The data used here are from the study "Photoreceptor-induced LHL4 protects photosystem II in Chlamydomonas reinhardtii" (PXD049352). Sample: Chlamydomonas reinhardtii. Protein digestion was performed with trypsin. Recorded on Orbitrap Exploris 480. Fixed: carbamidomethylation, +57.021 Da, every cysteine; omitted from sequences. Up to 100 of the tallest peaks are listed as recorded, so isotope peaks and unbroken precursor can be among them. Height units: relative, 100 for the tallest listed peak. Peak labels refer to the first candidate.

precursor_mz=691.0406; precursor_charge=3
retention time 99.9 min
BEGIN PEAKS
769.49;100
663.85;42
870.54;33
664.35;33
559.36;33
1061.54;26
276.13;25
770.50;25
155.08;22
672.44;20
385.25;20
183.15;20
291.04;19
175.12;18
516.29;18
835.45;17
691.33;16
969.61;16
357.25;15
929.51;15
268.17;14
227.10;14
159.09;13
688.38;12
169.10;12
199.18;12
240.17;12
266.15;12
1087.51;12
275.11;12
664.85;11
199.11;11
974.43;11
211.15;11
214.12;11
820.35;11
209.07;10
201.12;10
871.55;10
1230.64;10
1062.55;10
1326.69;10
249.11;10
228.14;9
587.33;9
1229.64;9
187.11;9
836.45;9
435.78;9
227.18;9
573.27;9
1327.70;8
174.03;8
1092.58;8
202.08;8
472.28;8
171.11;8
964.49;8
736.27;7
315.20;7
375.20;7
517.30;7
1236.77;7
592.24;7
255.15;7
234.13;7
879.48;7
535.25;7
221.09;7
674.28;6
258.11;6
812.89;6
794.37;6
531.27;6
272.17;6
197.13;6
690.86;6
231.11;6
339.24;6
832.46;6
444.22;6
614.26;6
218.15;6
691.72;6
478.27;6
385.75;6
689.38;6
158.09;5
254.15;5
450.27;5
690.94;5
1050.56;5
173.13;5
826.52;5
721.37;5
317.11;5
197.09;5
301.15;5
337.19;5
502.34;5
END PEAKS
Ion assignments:
mz,ion
158.09,y1-NH3
175.12,y1
255.15,y2-NH3
266.15,internal APP
268.17,internal VAP
272.17,y2
276.13,b3
337.19,internal APPA
375.20,b4
516.29,y4
517.30,y4 13C
531.27,y9^2
587.33,y5
663.85,y12^2
664.35,y12^2 13C
664.85,y12^2 13C2
688.38,y6
689.38,y6 13C
835.45,y7
836.45,y7 13C
964.49,y8
1061.54,y9
1062.55,y9 13C
1229.64,y11
1230.64,y11 13C
1326.69,y12
1327.70,y12 13C
Best hit: GAFVLSVAPPAPEFTAPFPR [near certain]
PTMs: none
Calculated monoisotopic mass: 2070.0938 Da
Explained intensity: 30%
Cleavages seen: 12 of 19
Source protein: VWFA domain-containing protein (CHLRE_08g364300v5, A0A2K3DGS4)
Protein positions: 305-324
Order taken from the database: G1-F3, L5-A8, P10-A11, P17-F18